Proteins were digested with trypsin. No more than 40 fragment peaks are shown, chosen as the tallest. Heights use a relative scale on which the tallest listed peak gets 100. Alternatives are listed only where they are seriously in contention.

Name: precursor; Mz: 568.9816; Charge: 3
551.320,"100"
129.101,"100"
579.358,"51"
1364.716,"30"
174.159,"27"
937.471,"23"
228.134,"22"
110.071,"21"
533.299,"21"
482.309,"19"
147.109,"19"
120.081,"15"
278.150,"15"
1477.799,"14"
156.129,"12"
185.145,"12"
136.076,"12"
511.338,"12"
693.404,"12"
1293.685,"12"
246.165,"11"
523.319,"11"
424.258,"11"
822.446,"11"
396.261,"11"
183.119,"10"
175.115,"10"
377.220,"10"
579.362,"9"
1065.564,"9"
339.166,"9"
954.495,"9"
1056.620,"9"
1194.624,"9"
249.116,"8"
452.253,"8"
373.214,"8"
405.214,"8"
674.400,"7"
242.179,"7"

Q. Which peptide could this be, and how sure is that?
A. GAVLAVEKDENPPPIR
Certainty: 99%
Could also be: n/a

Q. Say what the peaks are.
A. y12+ (1364.72) | y8+ (937.47) | b3+ (228.13) | y4+ (482.31) | y13+ (1477.80) | y6+ (693.40) | y11+ (1293.69) | y7+ (822.45) | y5+ (579.36) | y9+ (1065.56)

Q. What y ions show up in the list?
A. y4, y5, y6, y7, y8, y9, y11, y12 and y13.

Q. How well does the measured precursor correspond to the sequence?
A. theoretical_mz=568.9808; error=+1.4 ppm.

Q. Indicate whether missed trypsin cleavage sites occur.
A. Yes; the enzyme missed 1, after K8.

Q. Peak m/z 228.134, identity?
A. What appears at m/z 228.134 is b3+, namely the first 3 residues (GAV), charge 1+.